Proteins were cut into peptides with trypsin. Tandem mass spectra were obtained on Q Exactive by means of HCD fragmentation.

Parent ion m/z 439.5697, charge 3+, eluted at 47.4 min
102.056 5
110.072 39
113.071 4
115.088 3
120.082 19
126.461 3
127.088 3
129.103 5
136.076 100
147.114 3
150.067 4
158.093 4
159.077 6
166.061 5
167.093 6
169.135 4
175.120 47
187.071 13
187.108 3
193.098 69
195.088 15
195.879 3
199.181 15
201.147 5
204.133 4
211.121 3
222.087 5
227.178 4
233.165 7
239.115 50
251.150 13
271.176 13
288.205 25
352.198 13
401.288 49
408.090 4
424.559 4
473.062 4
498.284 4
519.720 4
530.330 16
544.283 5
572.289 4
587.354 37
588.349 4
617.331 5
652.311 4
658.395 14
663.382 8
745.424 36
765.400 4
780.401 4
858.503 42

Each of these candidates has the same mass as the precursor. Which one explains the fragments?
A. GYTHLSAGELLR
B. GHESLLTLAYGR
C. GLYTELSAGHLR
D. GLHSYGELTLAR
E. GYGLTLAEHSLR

The answer is A.

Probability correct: 99%
Assignments:
175.120  y1
288.205  y2
401.288  y3
201.147  y3^2+
530.330  y4
587.354  y5
658.395  y6
745.424  y7
858.503  y8
498.284  y9^2+
572.289  b5
158.093  y1-17
271.176  y2-17
193.098  a2
159.077  int SA
187.071  int GE
199.181  int LL-28
211.121  int TH-28
227.178  int LL
239.115  int TH
251.150  int HL
352.198  int THL
102.056  imm(E)
110.072  imm(H)
136.076  imm(Y)